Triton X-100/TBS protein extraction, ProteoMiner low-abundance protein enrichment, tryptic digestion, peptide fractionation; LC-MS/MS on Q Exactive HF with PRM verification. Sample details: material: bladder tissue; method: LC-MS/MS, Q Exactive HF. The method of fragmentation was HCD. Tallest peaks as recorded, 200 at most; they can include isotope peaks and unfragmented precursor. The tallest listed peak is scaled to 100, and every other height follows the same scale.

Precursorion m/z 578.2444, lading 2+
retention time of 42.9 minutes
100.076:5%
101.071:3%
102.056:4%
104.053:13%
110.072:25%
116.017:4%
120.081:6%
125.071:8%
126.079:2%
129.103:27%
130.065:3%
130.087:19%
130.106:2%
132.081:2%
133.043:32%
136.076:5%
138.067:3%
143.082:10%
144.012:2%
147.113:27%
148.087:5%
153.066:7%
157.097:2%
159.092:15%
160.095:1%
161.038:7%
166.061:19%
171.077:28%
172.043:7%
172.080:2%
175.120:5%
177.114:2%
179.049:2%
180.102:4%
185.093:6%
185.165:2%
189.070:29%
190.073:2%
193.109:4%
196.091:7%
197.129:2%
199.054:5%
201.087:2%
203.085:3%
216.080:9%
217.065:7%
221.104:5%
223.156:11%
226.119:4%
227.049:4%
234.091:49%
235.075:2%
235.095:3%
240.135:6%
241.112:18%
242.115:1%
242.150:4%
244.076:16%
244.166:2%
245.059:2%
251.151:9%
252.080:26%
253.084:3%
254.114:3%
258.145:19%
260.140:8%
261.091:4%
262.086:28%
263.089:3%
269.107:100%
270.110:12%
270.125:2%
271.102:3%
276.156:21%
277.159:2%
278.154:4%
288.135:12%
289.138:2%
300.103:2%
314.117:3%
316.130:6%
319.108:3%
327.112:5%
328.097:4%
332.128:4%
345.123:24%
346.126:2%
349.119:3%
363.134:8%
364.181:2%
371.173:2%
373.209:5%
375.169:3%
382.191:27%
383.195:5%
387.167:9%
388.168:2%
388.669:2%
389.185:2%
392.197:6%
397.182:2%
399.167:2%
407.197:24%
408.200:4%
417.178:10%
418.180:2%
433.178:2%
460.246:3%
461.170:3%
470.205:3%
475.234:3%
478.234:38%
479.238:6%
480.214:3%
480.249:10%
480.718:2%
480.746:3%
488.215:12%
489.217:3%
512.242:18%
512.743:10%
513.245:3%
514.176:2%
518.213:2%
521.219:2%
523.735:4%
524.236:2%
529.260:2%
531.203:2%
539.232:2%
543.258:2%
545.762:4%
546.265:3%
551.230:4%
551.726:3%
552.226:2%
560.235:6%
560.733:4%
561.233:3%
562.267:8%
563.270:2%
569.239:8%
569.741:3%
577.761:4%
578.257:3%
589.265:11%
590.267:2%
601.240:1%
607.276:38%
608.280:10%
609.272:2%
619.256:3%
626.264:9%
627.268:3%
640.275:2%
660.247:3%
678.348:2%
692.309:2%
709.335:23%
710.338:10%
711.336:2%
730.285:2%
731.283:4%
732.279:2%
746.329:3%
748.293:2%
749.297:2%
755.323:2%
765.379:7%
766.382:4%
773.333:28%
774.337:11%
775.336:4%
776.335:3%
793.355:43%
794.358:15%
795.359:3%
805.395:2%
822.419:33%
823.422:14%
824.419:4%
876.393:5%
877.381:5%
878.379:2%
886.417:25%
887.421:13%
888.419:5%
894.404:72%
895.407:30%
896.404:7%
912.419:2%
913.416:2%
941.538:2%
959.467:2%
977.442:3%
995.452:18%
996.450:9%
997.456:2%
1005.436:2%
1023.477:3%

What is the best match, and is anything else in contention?
C[Carbamidomethyl]TTWEAMEK, firm

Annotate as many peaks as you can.
894.40 [y7], 234.09 [a2], 793.36 [y6], 607.28 [y5], 478.23 [y4], 133.04 [a1], 895.41 [y7 13C], 262.09 [b2], 129.10 [y1-18], 147.11 [y1], 345.12 [b3-18], 407.20 [y3], 276.16 [y2], 258.15 [y2-18], 130.09 [y1-17], 995.45 [y8], 244.08 [b2-18], 794.36 [y6 13C], 159.09 [immonium W], 104.05 [immonium M], 488.22 [int TWEA], 288.14 [int TW], 589.27 [y5-18], 417.18 [int TWE], 608.28 [y5 13C], 387.17 [int WEA], 996.45 [y8 13C], 363.13 [b3], 569.24 [precursor-18^2], 260.14 [int TW-28], 896.40 [y7 13C2], 479.24 [y4 13C], 316.13 [int WE], 877.38 [y7-17], 876.39 [y7-18], 408.20 [y3 13C], 731.28 [b6-18], 261.09 [int ME], 102.06 [immonium E], 332.13 [int EAM], 235.10 [a2 13C], 569.74 [precursor-18^2 13C], 203.09 [int AM], 795.36 [y6 13C2], 461.17 [int EAME], 489.22 [int TWEA 13C], 977.44 [y8-18], 263.09 [b2 13C], 314.12 [int EAM-18], 660.25 [b5-18], 397.18 [y6^2], 277.16 [y2 13C], 388.67 [y6-17^2], 590.27 [y5-18 13C], 531.20 [b4-18], 878.38 [y7-17 13C], 389.19 [y3-18], 201.09 [int EA], 346.13 [b3-18 13C], 418.18 [int TWE 13C], 289.14 [int TW 13C], 399.17 [int TWE-18], 997.46 [y8 13C2], 130.11 [y1-18 13C], 388.17 [int WEA 13C], 270.13 [int TW-18], 749.30 [b6], 160.10 [immonium W 13C]

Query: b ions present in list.
b2, b3 and b6.

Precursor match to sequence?
Calculated m/z: 578.2441; error: +0.5 ppm.

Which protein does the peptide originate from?
Aldo-keto reductase family 1 member C3 (AKR1C3, P42330), residues 145 to 153.

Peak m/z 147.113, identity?
The m/z 147.113 peak is y1, meaning the last residue (K), charge 1+.